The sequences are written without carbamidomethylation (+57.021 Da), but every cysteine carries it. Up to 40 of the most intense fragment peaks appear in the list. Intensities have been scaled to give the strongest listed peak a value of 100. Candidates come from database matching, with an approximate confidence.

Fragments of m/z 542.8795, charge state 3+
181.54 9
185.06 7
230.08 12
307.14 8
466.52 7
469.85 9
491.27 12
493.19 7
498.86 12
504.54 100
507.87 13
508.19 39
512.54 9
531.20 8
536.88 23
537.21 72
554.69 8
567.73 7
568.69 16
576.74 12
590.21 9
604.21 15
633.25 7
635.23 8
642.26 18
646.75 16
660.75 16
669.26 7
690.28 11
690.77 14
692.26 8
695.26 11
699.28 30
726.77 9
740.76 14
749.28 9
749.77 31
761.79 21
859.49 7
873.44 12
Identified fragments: 307.14 (y2), 491.27 (y4), 576.74 (y9++), 642.26 (y10++), 699.28 (y11++), 466.52 (y11+++), 504.54 (y12+++), 230.08 (b2), 567.73 (y9-H2O++), 633.25 (y10-H2O++), 690.28 (y11-H2O++), 690.77 (y11-NH3++), 536.88 (prec-H2O+++), 537.21 (prec-NH3+++)
Best hit: DNNMAPYYEALCK plus a calcium ion in place of two protons (+37.947 Da), site not determined
Reliability: 0.40
Alternatives: another sequence or form - 0.60

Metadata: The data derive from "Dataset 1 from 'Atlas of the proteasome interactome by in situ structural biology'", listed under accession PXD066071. Sample origin: Homo sapiens. Sample conditions: treatment: in situ SDA crosslinking with UV; fraction: SEC fraction 10. Enzyme used for proteolysis: trypsin. Acquired on Orbitrap Eclipse.